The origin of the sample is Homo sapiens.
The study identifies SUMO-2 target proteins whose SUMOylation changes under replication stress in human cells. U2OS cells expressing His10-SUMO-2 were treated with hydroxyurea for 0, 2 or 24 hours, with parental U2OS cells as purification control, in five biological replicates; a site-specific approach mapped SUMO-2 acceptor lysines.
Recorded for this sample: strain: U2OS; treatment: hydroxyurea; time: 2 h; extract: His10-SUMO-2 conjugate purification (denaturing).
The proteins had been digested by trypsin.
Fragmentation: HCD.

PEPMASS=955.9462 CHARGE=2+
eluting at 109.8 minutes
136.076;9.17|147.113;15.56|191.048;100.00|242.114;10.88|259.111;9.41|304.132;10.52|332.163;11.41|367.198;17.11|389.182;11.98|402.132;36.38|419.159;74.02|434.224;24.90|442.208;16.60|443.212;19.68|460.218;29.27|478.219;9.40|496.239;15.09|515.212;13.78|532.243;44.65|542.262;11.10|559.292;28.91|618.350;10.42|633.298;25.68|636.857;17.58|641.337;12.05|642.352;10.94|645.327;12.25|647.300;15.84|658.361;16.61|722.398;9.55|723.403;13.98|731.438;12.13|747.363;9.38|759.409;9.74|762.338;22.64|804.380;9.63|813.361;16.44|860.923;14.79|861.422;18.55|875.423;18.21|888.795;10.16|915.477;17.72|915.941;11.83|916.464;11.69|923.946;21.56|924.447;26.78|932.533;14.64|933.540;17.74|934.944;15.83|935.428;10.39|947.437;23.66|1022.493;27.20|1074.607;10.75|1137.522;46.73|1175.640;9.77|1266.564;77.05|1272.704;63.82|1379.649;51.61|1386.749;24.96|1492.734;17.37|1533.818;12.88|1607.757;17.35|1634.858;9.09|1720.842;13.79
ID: (carb)-M(ox)LDLLEDFLEHEGYK, 99%
Elemental formula: C85H127N19O29S; Monoisotopic mass: 1909.8768 Da; Error: +0.6 ppm; Matched intensity: 54%; Protein's organism: Homo sapiens; Measured neutral mass: 1909.878 Da; Order not shown by the fragments: G13-Y14
Peak labels: b1 191.05; y10 1266.56; b3 419.16; y11 1379.65; y9 1137.52; b4 532.24; y8 1022.49; precursor-CH4SO²⁺ 13C 924.45; y5 633.30; precursor-NH3²⁺ 947.44; y6 762.34; precursor-CH4SO²⁺ 923.95; y14²⁺ 13C 861.42; y7 875.42; y12 1492.73; y13 1607.76; y3 367.20; y1 147.11; y4 496.24; y14²⁺ 860.92; y14 1720.84; b5 645.33; b2 304.13; y13²⁺ 804.38; imm Y 136.08